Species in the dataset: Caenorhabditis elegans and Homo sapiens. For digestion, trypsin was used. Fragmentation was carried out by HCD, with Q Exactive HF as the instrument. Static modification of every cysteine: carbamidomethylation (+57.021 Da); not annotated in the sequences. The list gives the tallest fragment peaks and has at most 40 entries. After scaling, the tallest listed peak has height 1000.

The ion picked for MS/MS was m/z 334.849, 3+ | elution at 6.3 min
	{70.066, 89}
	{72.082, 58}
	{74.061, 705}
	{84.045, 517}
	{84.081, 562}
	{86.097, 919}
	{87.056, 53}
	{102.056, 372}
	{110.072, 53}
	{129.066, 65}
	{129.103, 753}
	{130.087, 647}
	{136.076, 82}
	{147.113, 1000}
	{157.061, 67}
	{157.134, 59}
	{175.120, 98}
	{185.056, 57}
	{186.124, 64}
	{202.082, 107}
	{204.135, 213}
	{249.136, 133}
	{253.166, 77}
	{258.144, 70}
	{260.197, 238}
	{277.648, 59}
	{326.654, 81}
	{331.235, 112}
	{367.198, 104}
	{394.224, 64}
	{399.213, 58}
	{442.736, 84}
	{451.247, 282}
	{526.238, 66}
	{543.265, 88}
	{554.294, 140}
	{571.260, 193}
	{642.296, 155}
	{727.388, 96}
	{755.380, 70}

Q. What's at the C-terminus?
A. K, lysine.

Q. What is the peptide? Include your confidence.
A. TNRGNEALK - 0.99

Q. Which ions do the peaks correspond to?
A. 74.061 y1^2, 84.045 E-H2O immonium, 84.081 K-NH3 immonium, 86.097 L/I immonium, 87.056 N immonium, 102.056 E immonium, 129.103 y1-H2O, 130.087 y1-NH3, 147.113 y1, 260.197 y2, 331.235 y3, 394.224 y7^2, 442.736 y8-NH3^2, 451.247 y8^2, 526.238 b5-NH3, 543.265 b5

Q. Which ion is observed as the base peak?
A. That's y1 at m/z 147.113, in other words the last residue (K), charge 1+.

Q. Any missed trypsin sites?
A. The count is 1, after R3.

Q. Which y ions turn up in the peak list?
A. y1, y2, y3, y7 and y8.